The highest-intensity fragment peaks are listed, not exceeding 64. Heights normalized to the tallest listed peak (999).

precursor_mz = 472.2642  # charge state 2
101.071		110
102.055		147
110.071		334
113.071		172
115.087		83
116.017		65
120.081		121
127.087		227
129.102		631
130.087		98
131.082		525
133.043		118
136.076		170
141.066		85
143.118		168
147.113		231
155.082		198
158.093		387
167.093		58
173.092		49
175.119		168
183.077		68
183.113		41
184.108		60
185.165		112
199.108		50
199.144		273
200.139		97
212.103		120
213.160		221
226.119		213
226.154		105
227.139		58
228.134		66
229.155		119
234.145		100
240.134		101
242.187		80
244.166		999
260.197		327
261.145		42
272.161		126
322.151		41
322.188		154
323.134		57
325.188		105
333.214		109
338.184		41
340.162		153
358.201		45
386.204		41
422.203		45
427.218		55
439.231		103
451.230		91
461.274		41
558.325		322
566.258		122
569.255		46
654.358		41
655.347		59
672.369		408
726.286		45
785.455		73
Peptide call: (cam)-TINPQVSK
Match probability: 0.65
Precursor neutral mass: 942.514 Da
Peak annotations:
- y1, 147.113
- y2, 234.145
- y3, 333.214
- y4, 461.274
- y5, 558.325
- y6, 672.369
- y7, 785.455
- b2, 272.161
- b3, 386.204
- y1-H2O, 129.102
- y1-NH3, 130.087
- y6-H2O, 654.358
- y6-NH3, 655.347
- a1, 131.082
- a2, 244.166
- int(INP), 325.188
- int(NPQ), 340.162
- int(NPQV), 439.231
- immonium Q, 101.071

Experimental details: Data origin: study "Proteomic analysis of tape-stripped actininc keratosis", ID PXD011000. Species sampled: Homo sapiens. The study evaluates tape stripping of the stratum corneum as a non-invasive way to profile the skin proteome in actinic keratosis. Tape strips from lesional and normal skin of five patients were analysed by label-free LC-MS/MS, each in two technical replicate injections. Conditions of this sample: material: skin stratum corneum (tape strip); clinical group: actinic keratosis lesion. Enzyme used for proteolysis: trypsin. Spectra were recorded on Q Exactive using HCD fragmentation.